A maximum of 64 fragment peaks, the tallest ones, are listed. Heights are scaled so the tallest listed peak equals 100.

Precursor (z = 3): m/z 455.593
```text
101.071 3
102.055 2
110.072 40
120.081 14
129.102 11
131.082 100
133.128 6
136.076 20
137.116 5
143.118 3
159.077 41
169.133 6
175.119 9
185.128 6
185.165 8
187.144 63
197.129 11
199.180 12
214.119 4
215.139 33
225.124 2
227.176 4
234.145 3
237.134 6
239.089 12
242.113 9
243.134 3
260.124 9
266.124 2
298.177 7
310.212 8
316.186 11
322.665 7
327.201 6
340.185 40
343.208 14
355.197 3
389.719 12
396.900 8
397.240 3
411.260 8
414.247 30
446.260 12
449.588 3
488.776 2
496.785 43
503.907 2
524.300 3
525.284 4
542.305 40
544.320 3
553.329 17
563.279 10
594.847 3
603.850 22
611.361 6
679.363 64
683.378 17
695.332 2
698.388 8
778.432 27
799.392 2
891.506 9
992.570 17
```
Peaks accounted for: 175.119: y1 +R, 343.208: y3 +PA, 414.247: y4 +A, 542.305: y5 +Q, 679.363: y6 +H, 340.185: y6^2, 778.432: y7 +V, 389.719: y7^2, 446.260: y8^2 +L, 992.570: y9 +T, 496.785: y9^2, 553.329: y10^2 +L, 603.850: y11^2 +T, 159.077: b2 +SA, 260.124: b3 +T, 544.320: y10-H2O^2, 594.847: y11-H2O^2, 242.113: b3-H2O, 355.197: b4-H2O, 131.082: a2, 449.588: precursor-H2O^3, 187.144: int(TL-CO), 197.129: int(TL-H2O), 215.139: int(TL), 237.134: int(VH), 266.124: int(HQ), 298.177: int(TLT-H2O), 316.186: int(TLT), 101.071: imm(Q), 110.072: imm(H)
Ranked matches:
* SATLTLVHQAPAR | 99%
PTMs: none; Calculated mass: 1363.7572 Da; Share of listed intensity explained: 76%; Cleavages seen: 10 of 12; Protein's organism: Homo sapiens; Measured neutral mass: 1363.757 Da; Order not fixed by the main ion series: S1-A2, P11-A12

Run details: organism=Homo sapiens. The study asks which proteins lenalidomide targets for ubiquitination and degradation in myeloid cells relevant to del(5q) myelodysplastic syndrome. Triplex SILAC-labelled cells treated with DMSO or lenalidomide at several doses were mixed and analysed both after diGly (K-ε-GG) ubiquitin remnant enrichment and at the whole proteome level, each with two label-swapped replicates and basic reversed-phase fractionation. Recorded for this sample: extract: whole proteome; method: triplex SILAC (light/medium/heavy), basic reversed-phase fractionation, Q Exactive; silac mix: light DMSO, medium lenalidomide 1 uM, heavy lenalidomide 10 uM; fraction: 05. MS2 fragmentation method: HCD.